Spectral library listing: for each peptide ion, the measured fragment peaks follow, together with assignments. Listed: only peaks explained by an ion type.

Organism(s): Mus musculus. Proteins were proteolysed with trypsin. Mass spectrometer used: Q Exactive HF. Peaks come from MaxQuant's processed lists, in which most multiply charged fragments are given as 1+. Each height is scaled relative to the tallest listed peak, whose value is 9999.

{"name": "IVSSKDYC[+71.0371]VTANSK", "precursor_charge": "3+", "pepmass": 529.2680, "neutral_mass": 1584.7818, "m_z": [129.103, 147.113, 183.114, 185.166, 201.124, 213.161, 216.135, 234.146, 244.130, 331.162, 348.189, 418.195, 419.226, 520.274, 619.344, 643.808, 678.319, 793.389, 956.455, 1071.480, 1199.577, 1373.642, 1472.709], "intensity": [6713, 996, 838, 9999, 1399, 2517, 1401, 1726, 6904, 585, 2065, 1335, 1489, 3481, 1737, 996, 669, 1799, 2160, 3357, 2734, 6015, 1233], "assignment": ["y1-18", "y1", "internal-VT-18", "a2", "internal-VT", "b2", "y2-18", "y2", "internal-KD", "y3-17", "y3", "internal-SSKD", "y4", "y5", "y6", "y11(2+)", "y12-18(2+)", "y7", "y8", "y9", "y10", "y12", "y13"]}
How sure: probable, 90%

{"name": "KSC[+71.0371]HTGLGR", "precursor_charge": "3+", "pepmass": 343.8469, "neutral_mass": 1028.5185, "m_z": [110.072, 112.087, 143.118, 158.092, 159.076, 171.113, 175.119, 215.114, 232.140, 234.091, 239.113, 255.610, 262.085, 312.112, 381.133, 398.698, 399.144, 402.246, 407.702, 485.282, 503.293, 527.240, 622.341, 640.352, 883.420, 901.430], "intensity": [6376, 680, 747, 845, 515, 577, 2002, 915, 2334, 2387, 640, 642, 1083, 1061, 304, 602, 537, 9999, 607, 872, 7504, 1081, 6264, 5107, 2729, 1267], "assignment": ["immonium H", "immonium R-17", "internal-GL-28", "y1-17", "internal-TG", "internal-GL", "y1", "y2-17", "y2", "internal-SC[+71.0371]-28", "internal-HT", "b4-17(2+)", "internal-SC[+71.0371]", "internal-C[+71.0371]H", "internal-SC[+71.0371]H-18", "y7-18(2+)", "internal-SC[+71.0371]H", "y4", "y7(2+)", "y5-18", "y5", "b4", "y6-18", "y6", "y8-18", "y8"]}
How sure: probable, 90%

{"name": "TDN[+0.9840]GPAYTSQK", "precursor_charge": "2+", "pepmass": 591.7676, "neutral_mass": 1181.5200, "m_z": [129.102, 130.086, 147.113, 169.097, 189.087, 199.071, 217.082, 257.161, 258.145, 275.171, 288.082, 314.098, 332.109, 362.203, 397.706, 463.251, 626.314, 697.351, 794.404, 851.425, 966.452, 1063.467], "intensity": [2908, 985, 3497, 468, 6283, 1104, 9999, 599, 2262, 887, 737, 988, 2798, 1962, 824, 5243, 3852, 1059, 4618, 4764, 6965, 407], "assignment": ["y1-18", "y1-17", "y1", "internal-PA", "a2", "b2-18", "b2", "y2-18", "y2-17", "y2", "internal-DN[+0.9840]G", "b3-18", "b3", "y3", "y7(2+)", "y4", "y5", "y6", "y7", "y8", "y9", "y10-18"]}
How sure: confident, 99%

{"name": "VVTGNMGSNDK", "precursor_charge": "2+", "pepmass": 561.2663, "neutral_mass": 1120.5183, "m_z": [129.103, 147.113, 159.077, 171.150, 173.129, 199.145, 201.124, 244.130, 273.120, 300.193, 376.184, 462.201, 463.216, 520.238, 651.279, 765.321, 822.344, 906.366, 923.392, 1004.450, 1022.461], "intensity": [1059, 346, 291, 9999, 280, 3713, 335, 1202, 738, 306, 433, 310, 649, 2204, 1136, 763, 1925, 463, 7763, 802, 668], "assignment": ["y1-18", "y1", "internal-TG", "a2", "internal-VT-28", "b2", "internal-VT", "y2-18", "internal-TGN", "b3", "y3", "y9(2+)", "y4", "y5", "y6", "y7", "y8", "y9-17", "y9", "y10-18", "y10"]}
How sure: confident, 99%